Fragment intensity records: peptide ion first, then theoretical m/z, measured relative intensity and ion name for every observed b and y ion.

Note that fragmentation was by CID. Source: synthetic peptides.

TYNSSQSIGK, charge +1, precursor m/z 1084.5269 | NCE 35
317.218 6 y3
379.161 12 b3
404.250 69 y4
466.193 19 b4
532.309 29 y5
553.225 16 b5
619.341 49 y6
681.284 25 b6
706.373 75 y7
768.316 51 b7
820.416 100 y8
881.400 46 b8
938.421 23 b9
983.479 5 y9

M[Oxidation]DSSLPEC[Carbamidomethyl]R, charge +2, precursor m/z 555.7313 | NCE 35
175.119 7 y1
263.070 43 b2
281.126 1 y4^2+
335.150 59 y2
350.102 32 b3
381.184 3 y6^2+
424.700 4 y7^2+
437.134 16 b4
464.192 16 y3
482.214 19 y8^2+
550.218 39 b5
561.245 100 y4
647.271 4 b6
674.329 35 y5
761.361 61 y6
776.313 6 b7
848.393 41 y7
936.344 7 b8
963.420 10 y8

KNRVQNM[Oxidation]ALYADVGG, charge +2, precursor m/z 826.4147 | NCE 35
399.246 2 b3
418.193 2 y5
498.315 3 b4
536.290 6 b9^2+
581.257 6 y6
617.822 7 b10^2+
626.373 6 b5
653.340 10 b11^2+
694.341 5 y7
710.854 100 b12^2+
740.416 3 b6
760.388 79 b13^2+
762.367 5 y14^2+
765.378 1 y8
788.899 19 b14^2+
887.452 4 b7
912.413 1 y9
958.489 6 b8
1071.573 20 b9
1154.515 1 y11
1234.636 10 b10
1305.673 2 b11
1409.684 1 y13
1420.700 1 b12
1523.727 2 y14

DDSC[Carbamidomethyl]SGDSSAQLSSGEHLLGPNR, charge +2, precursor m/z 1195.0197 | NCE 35
386.215 3 y3
443.236 30 y4
556.320 21 y5
565.156 2 b5
669.404 18 y6
737.204 6 b7
739.889 2 y14^2+
806.463 32 y7
824.236 3 b8
826.921 31 y16^2+
884.435 3 y17^2+
911.268 3 b9
912.945 2 y18^2+
935.506 6 y8
956.461 12 y19^2+
982.305 5 b10
992.527 23 y9
1036.477 4 y20^2+
1079.559 100 y10
1079.993 44 y21^2+
1110.364 5 b11
1137.506 60 y22^2+
1166.591 81 y11
1223.448 8 b12
1279.675 39 y12
1310.480 4 b13
1407.734 22 y13
1478.771 18 y14
1565.803 12 y15
1583.576 3 b16
1652.835 29 y16
1720.635 10 b17
1767.862 1 y17
1824.883 3 y18
1833.719 16 b18
1911.916 2 y19
1946.803 35 b19

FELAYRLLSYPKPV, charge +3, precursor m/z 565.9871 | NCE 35
215.139 3 y2
277.118 15 b2
302.179 2 y5^2+
343.234 2 y3
345.695 2 y6^2+
390.202 6 b3
390.706 2 b6^2+
402.237 2 y7^2+
440.287 6 y4
447.248 4 b7^2+
458.779 3 y8^2+
461.239 5 b4
503.790 11 b8^2+
536.829 7 y9^2+
547.306 26 b9^2+
603.350 5 y5
618.361 18 y10^2+
628.837 2 b10^2+
653.880 25 y11^2+
677.364 4 b11^2+
690.382 16 y6
710.422 100 y12^2+
741.411 9 b12^2+
774.943 8 y13^2+
780.404 3 b6
789.938 12 b13^2+
803.466 2 y7
893.488 2 b7
916.550 2 y8